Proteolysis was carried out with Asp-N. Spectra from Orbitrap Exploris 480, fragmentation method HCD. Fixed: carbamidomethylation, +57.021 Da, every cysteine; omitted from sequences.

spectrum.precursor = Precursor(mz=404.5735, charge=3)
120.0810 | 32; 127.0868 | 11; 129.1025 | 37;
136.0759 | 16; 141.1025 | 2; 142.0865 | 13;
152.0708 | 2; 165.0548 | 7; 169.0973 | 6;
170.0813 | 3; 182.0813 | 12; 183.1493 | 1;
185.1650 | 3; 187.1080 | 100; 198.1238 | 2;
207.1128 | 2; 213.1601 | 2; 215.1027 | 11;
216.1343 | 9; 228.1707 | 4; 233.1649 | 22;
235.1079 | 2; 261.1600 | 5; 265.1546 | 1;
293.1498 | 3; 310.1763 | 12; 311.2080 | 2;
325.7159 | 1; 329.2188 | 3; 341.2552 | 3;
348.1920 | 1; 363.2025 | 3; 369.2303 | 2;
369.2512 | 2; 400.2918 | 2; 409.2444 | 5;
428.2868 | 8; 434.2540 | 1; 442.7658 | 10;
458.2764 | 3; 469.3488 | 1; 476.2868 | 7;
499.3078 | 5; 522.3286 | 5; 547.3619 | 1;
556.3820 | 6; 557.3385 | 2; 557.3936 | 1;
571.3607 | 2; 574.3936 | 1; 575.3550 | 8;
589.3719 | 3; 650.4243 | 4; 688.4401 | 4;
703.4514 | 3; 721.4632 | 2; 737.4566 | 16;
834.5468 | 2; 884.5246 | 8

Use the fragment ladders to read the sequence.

The precursor m/z of 404.5735 at charge 3+ translates to a neutral mass of 1210.699 Da.

y-ion series, C-terminus onward, starting at 19.018 (water plus a proton):
y1 182.0813: +163.0635 = Y
y2 310.1763: +128.0950 = K
y3 409.2444: +99.0681 = V
y4 522.3286: +113.0842 = L/I
y5 650.4243: +128.0957 = K
y6 737.4566: +87.0323 = S
y7 884.5246: +147.0680 = F
What remains between the final y ion and the whole peptide (MH+)? 327.18 = a gap of unknown composition

That gives [gap 327.18]FSKLVKY; these steps do not settle the rest. L stands for leucine or isoleucine, which have the same mass.

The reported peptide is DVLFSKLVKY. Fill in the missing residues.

Gap 327.18 -> DVL (327.179)
The peptide's calculated mass is 1210.696 Da.

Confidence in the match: 99%
Assignments: Imm-F 120.0810, Imm-Y 136.0759, y1+ 182.0813, int VL-CO 185.1650, a2+ 187.1080, int SK-H2O 198.1238, int FS-CO 207.1128, int VL 213.1601, b2+ 215.1027, int SK 216.1343, int VK 228.1707, int LF-CO 233.1649, int FS 235.1079, int LF 261.1600, y2-NH3+ 293.1498, y2+ 310.1763, int SKL-H2O 311.2080, y5++ 325.7159, int SKL 329.2188, int KLV 341.2552, int LFS 348.1920, int FSK 363.2025, y6++ 369.2303, y3+ 409.2444, int SKLV 428.2868, y7-NH3++ 434.2540, y7++ 442.7658, int KLVK 469.3488, int LFSK 476.2868, y8++ 499.3078, y4+ 522.3286, y5+ 650.4243, y6+ 737.4566, y7+ 884.5246